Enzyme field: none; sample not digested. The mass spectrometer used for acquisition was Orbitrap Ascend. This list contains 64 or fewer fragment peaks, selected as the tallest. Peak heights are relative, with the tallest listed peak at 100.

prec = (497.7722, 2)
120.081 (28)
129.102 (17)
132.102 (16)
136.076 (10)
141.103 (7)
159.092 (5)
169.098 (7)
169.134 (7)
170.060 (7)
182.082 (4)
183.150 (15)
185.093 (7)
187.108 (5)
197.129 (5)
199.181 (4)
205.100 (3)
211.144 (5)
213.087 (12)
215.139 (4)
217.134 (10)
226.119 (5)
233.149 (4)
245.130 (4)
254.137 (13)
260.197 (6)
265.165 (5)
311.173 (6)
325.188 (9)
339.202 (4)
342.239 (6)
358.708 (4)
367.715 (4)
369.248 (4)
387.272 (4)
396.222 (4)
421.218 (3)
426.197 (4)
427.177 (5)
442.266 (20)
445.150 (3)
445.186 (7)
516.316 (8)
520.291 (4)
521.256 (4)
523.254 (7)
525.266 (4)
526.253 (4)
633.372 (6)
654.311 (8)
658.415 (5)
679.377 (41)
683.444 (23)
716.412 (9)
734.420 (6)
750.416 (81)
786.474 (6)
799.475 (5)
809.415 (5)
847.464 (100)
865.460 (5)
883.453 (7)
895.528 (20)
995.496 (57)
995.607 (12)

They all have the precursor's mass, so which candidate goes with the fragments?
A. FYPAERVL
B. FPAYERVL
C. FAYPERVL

Option B. The matched b and y ions number 4 for A, 7 for B and 4 for C.

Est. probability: 0.99
Ions assigned:
immonium F 120.081
y1 132.102
immonium Y 136.076
int PA-28 141.103
int PA 169.098
a2 217.134
b2 245.130
y3 387.272
y4 516.316
y5 679.377
y6 750.416
y7 847.464